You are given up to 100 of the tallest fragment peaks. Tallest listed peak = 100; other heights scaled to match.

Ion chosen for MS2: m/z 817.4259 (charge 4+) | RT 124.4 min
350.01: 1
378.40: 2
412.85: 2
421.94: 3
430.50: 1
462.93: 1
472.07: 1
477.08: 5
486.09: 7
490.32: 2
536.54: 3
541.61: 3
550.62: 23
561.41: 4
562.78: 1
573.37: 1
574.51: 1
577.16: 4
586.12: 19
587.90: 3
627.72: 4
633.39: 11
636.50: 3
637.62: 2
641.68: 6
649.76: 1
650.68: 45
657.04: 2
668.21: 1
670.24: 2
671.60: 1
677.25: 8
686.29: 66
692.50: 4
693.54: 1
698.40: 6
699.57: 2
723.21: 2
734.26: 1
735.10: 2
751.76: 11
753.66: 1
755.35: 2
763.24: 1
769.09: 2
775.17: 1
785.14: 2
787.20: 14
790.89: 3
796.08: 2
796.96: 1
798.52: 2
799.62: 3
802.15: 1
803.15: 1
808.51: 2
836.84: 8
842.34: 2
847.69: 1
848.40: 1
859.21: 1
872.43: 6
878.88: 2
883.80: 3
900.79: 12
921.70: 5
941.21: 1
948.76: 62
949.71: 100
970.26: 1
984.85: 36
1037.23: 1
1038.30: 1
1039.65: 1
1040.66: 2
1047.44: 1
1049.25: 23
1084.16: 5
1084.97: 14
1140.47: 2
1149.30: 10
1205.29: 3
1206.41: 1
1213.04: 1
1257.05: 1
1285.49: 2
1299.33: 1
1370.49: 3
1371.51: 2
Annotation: 692.50 = y6; 751.76 = y14 2+; 787.20 = y15 2+ +A; 836.84 = y16 2+ +V; 900.79 = y18 2+ +GA; 948.76 = y19 2+ +P; 633.39 = y19 3+; 984.85 = y20 2+ +A; 657.04 = y20 3+; 1049.25 = y21 2+ +E; 1084.97 = y22 2+ +A; 1149.30 = y23 2+ +E; 561.41 = b3 +[TMT6plex]-EMA; 698.40 = b4 +H; 755.35 = b5 +G; 421.94 = b6 2+ +S; 550.62 = b8 2+ +QE; 586.12 = b9 2+ +A; 650.68 = b10 2+ +E; 1370.49 = b11 +A; 686.29 = b11 2+; 883.80 = b16 2+; 693.54 = y6 13C; 699.57 = b4 13C; 1371.51 = b11 13C
Candidates: {"[TMT6plex]-EMAHGSQEAEAPGAVAGAAEVPREPPILPR": "99%"}
Matched intensity: 62%
Backbone bonds with an ion: 14 of 29
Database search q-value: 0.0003
Taxon: Homo sapiens

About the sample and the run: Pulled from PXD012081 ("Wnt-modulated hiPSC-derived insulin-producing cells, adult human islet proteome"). Sample source (organism): Homo sapiens. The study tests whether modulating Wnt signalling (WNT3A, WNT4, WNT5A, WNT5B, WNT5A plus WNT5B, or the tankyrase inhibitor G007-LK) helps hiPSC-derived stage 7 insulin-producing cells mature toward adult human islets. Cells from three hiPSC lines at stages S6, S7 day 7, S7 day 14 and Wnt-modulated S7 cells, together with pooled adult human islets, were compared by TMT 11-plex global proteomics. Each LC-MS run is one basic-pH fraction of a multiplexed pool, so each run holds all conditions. Experimental condition: run type: fraction series; material: hiPSC-derived pancreatic endocrine cells and adult pancreatic islets (mixed in TMT pool); extract: basic pH reversed-phase peptide fraction. The peptides result from digestion with trypsin. Spectra from Orbitrap Fusion, fragmentation method CID. Fragment tolerance: 0.5 m/z.